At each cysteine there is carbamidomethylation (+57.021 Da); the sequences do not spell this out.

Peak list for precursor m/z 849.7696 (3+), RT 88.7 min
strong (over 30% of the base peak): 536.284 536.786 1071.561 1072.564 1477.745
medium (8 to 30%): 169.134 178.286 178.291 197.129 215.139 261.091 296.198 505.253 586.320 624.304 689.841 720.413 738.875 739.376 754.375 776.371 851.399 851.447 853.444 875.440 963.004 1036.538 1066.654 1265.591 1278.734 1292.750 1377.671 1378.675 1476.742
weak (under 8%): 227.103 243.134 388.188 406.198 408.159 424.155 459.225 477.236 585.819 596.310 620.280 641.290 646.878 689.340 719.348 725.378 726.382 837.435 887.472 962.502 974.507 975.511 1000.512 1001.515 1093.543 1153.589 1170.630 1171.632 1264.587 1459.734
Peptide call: EIYAFPDKQN(deam)GIVPVVGVDGWSR
Certainty: 0.90
Molecular formula: C117H175N29O35; Calculated mass: 2546.2805 Da; Share of listed intensity explained: 73%; Precursor neutral mass: 2546.287 Da; Order not fixed by the main ion series: E1-I2, P6-G11, G20-R23
Identified fragments:
* 505.25 = y4
* 620.28 = y5 +D
* 719.35 = y6 +V
* 776.37 = y7 +G
* 875.44 = y8 +V
* 974.51 = y9 +V
* 1071.56 = y10 +P
* 536.28 = y10++
* 1170.63 = y11 +V
* 585.82 = y11++
* 962.50 = y18++
* 243.13 = b2 +EI
* 406.20 = b3 +Y
* 477.24 = b4 +A
* 624.30 = b5 +F
* 1264.59 = b11
* 1377.67 = b12 +I
* 689.34 = b12++
* 1476.74 = b13 +V
* 738.88 = b13++
* 388.19 = b3-H2O
* 459.23 = b4-H2O
* 215.14 = a2
* 596.31 = a5
* 169.13 = int. VP-CO
* 197.13 = int. VP
* 296.20 = int. VPV
* 641.29 = int. PDKQN(deam)G
* 536.79 = y10++ isotope
* 586.32 = y11++ isotope
* 739.38 = b13++ isotope
* 1072.56 = y10 isotope
* 1171.63 = y11 isotope
* 1265.59 = b11 isotope
* 1378.68 = b12 isotope
* 1477.75 = b13 isotope

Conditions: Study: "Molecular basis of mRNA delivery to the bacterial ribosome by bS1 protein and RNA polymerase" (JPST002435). The material is from Escherichia coli. Whole-cell cross-linking of E. coli, RpoB pull-down, digestion, peptide size-exclusion chromatography fractionation; LC-MS/MS on Orbitrap Fusion Lumos. Conditions of this sample: fraction: peptide SEC fraction 9. The digest was prepared with trypsin. Which instrument and fragmentation? Orbitrap Fusion Lumos and HCD.